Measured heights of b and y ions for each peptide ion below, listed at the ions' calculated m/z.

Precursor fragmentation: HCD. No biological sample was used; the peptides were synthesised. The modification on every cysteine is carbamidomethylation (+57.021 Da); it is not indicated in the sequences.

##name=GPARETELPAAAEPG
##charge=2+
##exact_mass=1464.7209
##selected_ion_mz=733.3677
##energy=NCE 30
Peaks
155.081;2 b2
173.092;999 y2
226.119;2 b3
302.135;26 y3
373.172;3 y4
382.220;10 b4
427.722;18 b8(2+)
444.209;5 y5
476.248;56 b9(2+)
511.262;8 b5
511.767;134 b10(2+)
547.285;246 b11(2+)
582.804;136 b12(2+)
612.299;51 y7
612.310;51 b6
647.325;52 b13(2+)
725.383;4 y8
741.353;74 b7
854.425;224 y9
854.437;224 b8
951.489;8 b9
1022.527;60 b10
1093.564;67 b11
1164.601;101 b12
1293.643;553 b13
END

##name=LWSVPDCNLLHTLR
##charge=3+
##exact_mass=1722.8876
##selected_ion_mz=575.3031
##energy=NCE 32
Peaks
175.119;46 y1
263.658;9 y4(2+)
288.203;25 y2
300.171;164 b2
320.200;2 y5(2+)
387.203;50 b3
389.251;86 y3
433.764;5 y7(2+)
486.271;5 b4
513.779;102 y8(2+)
526.310;153 y4
571.293;57 y9(2+)
619.819;999 y10(2+)
639.394;132 y5
669.353;55 y11(2+)
712.869;29 y12(2+)
752.478;40 y6
775.395;3 b13(2+)
805.909;9 y13(2+)
866.521;42 y7
1026.551;65 y8
1141.578;62 y9
1238.631;131 y10
END

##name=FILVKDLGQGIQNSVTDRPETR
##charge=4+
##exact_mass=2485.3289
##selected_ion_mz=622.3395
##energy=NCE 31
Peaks
175.119;67 y1
261.160;445 b2
276.167;167 y2
329.685;145 y5(2+)
374.244;119 b3
387.199;18 y6(2+)
437.723;70 y7(2+)
487.257;47 y8(2+)
502.262;60 y4
530.773;142 y9(2+)
536.313;33 b10(2+)
587.794;400 y10(2+)
651.823;772 y11(2+)
658.363;96 y5
672.015;547 y18(3+)
705.038;276 y19(3+)
708.365;119 y12(2+)
736.876;441 y13(2+)
737.730;116 b20(3+)
742.733;999 y20(3+)
780.427;116 y21(3+)
800.906;91 y14(2+)
829.416;316 y15(2+)
885.958;121 y16(2+)
943.472;329 y17(2+)
1007.519;166 y18(2+)
1071.620;87 b10
END

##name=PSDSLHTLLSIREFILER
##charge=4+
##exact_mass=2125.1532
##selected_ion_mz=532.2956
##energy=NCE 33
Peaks
175.119;217 y1
185.092;64 b2
300.119;82 b3
304.162;18 y2
319.151;278 b6(2+)
369.674;168 b7(2+)
387.151;98 b4
403.724;16 y6(2+)
417.246;38 y3
426.217;20 b8(2+)
481.775;18 y7(2+)
482.759;8 b9(2+)
500.235;99 b5
526.275;12 b10(2+)
530.330;36 y4
532.951;11 b14(3+)
538.317;39 y8(2+)
542.982;225 y13(3+)
580.677;32 y14(3+)
581.833;267 y9(2+)
609.688;115 y15(3+)
637.294;38 b6
638.375;580 y10(2+)
648.030;152 y16(3+)
651.354;10 b17(3+)
677.041;699 y17(3+)
694.917;624 y11(2+)
725.388;9 b13(2+)
738.342;10 b7
745.440;999 y12(2+)
798.923;17 b14(2+)
806.441;69 y6
813.970;332 y13(2+)
851.426;5 b8
855.465;16 b15(2+)
870.512;46 y14(2+)
914.028;47 y15(2+)
END

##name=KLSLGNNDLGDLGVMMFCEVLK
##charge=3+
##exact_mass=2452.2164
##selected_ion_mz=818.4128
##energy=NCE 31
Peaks
147.113;148 y1
242.186;54 b2
260.197;159 y2
329.218;26 b3
359.265;99 y3
398.207;27 y6(2+)
421.722;70 b8(2+)
442.302;63 b4
463.727;38 y7(2+)
478.264;21 b9(2+)
488.308;97 y4
499.324;25 b5
506.775;21 b10(2+)
529.248;97 y8(2+)
564.288;218 b11(2+)
578.782;14 y9(2+)
613.367;27 b6
620.830;74 b12(2+)
648.339;308 y5
649.341;346 b13(2+)
663.835;11 y11(2+)
698.875;100 b14(2+)
727.410;32 b7
764.395;32 b15(2+)
795.407;739 y6
829.916;16 b16(2+)
842.437;242 b8
903.450;13 b17(2+)
926.447;816 y7
955.521;94 b9
1012.542;60 b10
1057.488;999 y8
1127.569;551 b11
1156.556;139 y9
1213.578;392 y10
1240.653;99 b12
1297.675;389 b13
1326.662;30 y11
1396.743;162 b14
1498.710;38 y13
1527.784;27 b15
1658.824;11 b16
END

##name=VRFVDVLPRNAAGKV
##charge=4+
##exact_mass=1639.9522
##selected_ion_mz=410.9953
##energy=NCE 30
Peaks
118.086;37 y1
202.126;4 b3(2+)
246.181;49 y2
251.660;5 b4(2+)
256.177;81 b2
271.496;30 y8(3+)
303.203;43 y3
309.174;50 b5(2+)
358.214;23 y7(2+)
358.708;11 b6(2+)
374.240;17 y4
403.245;103 b3
406.741;999 y8(2+)
445.277;4 y5
463.283;171 y9(2+)
463.777;78 b8(2+)
502.314;68 b4
512.817;45 y10(2+)
514.635;10 y14(3+)
559.320;10 y6
570.330;45 y11(2+)
598.849;11 b10(2+)
617.341;871 b5
634.367;13 b11(2+)
698.396;15 b13(2+)
715.421;9 y7
716.409;514 b6
812.474;48 y8
829.493;9 b7
925.558;4 y9
END

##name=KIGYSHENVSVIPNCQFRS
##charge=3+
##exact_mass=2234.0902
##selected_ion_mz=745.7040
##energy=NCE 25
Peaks
106.050;8 y1
242.186;18 b2
262.151;16 y2
408.206;18 b7(2+)
409.219;12 y3
454.706;537 y7(2+)
465.227;100 b8(2+)
511.248;93 y8(2+)
514.762;155 b9(2+)
537.278;21 y4
558.278;294 b10(2+)
607.812;382 b11(2+)
664.354;302 b12(2+)
686.362;15 b6
697.309;36 y5
712.880;8 b13(2+)
811.352;61 y6
815.405;11 b7
908.404;999 y7
929.448;13 b8
1021.488;97 y8
1028.516;18 b9
1054.005;9 y18(2+)
1115.548;15 b10
1120.557;28 y9
1207.589;43 y10
1214.616;62 b11
1327.700;55 b12
END

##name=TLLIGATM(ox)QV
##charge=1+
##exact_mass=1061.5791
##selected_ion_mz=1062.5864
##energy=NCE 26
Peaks
215.139;155 b2
246.145;233 y2
328.223;436 b3
393.180;492 y3
441.307;134 b4
494.228;865 y4
565.265;213 y5
569.366;230 b6
622.286;999 y6
670.413;244 b7
735.371;851 y7
817.449;258 b8
848.455;489 y8
945.507;335 b9
END

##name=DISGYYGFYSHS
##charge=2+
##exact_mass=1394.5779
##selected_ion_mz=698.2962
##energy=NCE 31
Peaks
229.118;828 b2
243.109;631 y2
316.150;151 b3
330.141;519 y3
373.172;152 b4
430.682;37 y7(2+)
493.204;431 y4
512.214;37 y8(2+)
536.235;87 b5
640.273;214 y5
645.775;13 b11(2+)
697.294;999 y6
699.298;19 b6
756.320;20 b7
860.357;983 y7
1023.421;218 y8
1080.442;443 y9
1167.474;974 y10
END